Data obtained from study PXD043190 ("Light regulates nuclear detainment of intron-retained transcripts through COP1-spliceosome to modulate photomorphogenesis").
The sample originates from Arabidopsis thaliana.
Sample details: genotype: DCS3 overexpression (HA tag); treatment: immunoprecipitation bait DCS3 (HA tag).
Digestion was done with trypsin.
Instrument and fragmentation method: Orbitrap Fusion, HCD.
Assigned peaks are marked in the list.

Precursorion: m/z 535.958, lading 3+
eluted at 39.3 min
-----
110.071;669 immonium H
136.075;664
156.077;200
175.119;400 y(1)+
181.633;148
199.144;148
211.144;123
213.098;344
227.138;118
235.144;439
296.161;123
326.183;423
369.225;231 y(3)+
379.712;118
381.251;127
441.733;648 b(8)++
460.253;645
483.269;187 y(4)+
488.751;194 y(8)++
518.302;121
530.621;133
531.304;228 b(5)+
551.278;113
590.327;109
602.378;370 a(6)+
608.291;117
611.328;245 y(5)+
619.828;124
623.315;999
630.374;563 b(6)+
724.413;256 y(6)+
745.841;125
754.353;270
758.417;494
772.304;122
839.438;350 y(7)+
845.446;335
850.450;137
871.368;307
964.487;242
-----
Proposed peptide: RVFGAVHDLQNPPR, 99%
Mods: none; Molecular formula: C71H112N24O19; Explained intensity: 37%; Bond coverage: 8 of 13; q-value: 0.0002; Residues whose order the peaks leave open: R1-A5